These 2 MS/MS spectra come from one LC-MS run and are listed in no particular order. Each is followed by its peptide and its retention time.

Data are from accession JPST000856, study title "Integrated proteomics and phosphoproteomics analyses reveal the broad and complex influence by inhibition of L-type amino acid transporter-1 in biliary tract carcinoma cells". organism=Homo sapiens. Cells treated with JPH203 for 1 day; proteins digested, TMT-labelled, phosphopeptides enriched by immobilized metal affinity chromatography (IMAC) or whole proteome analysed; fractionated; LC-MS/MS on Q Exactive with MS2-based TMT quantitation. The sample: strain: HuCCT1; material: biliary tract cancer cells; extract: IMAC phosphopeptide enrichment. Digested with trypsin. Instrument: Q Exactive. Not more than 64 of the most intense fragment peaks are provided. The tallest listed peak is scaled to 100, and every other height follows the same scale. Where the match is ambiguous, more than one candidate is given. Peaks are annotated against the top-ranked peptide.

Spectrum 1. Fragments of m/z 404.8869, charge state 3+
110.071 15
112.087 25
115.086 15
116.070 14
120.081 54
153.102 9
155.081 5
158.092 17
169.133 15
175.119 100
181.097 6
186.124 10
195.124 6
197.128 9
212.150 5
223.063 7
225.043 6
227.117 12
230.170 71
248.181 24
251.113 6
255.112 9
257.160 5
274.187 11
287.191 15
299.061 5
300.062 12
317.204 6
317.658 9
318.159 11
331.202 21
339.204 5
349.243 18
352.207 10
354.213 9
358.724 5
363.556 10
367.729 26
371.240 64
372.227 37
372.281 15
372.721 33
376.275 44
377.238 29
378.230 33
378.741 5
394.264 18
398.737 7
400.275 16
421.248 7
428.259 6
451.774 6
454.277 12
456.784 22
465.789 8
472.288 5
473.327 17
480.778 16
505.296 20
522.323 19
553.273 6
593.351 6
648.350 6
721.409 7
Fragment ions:
175.119,y(1) +R
274.187,y(2) +V
371.240,y(3) +P
186.124,y(3)^2
377.238,b(1) +[TMT6plex]-F
505.296,b(2) +Q
331.202,b(3)^2 +R
158.092,y(1)-NH3
257.160,y(2)-NH3
354.213,y(3)-NH3
454.277,y(4)-H3PO4
372.721,b(4)-H3PO4^2
421.248,b(5)-H3PO4^2
349.243,a(1)
372.227,p-H3PO4^3
169.133,int(PV-CO)
197.128,int(PV)
112.087,immonium R-NH3
120.081,immonium F
230.170,tag ion
Likeliest peptide: [TMT6plex]-FQRT[Phospho]PVR, very high
Retention time: 40.0 min

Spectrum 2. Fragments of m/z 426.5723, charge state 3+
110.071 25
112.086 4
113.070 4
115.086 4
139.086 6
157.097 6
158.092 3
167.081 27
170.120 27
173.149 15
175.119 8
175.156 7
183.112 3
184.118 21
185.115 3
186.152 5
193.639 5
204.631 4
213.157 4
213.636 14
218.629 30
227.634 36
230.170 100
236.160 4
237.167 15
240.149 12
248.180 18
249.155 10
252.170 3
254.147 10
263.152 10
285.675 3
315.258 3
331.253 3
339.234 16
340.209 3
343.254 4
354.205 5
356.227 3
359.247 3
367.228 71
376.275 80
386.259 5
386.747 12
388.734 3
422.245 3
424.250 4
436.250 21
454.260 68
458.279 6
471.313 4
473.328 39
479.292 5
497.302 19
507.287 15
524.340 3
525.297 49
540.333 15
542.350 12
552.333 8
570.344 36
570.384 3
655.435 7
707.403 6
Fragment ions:
376.275,y(1) +K[TMT6plex]
473.328,y(2) +P
237.167,y(2)^2
367.228,b(1) +[TMT6plex]-H
184.118,b(1)^2
454.260,b(2) +S
227.634,b(2)^2
525.297,b(3) +A
263.152,b(3)^2
359.247,y(1)-NH3
542.350,y(3)-H3PO4
655.435,y(4)-H3PO4
436.250,b(2)-H2O
218.629,b(2)-H2O^2
507.287,b(3)-H2O
254.147,b(3)-H2O^2
707.403,b(5)-H3PO4
354.205,b(5)-H3PO4^2
339.234,a(1)
497.302,a(3)
110.071,immonium H
230.170,tag ion
Likeliest peptide: [TMT6plex]-HSAIS[Phospho]PK[TMT6plex], very high
Retention time: 41.3 min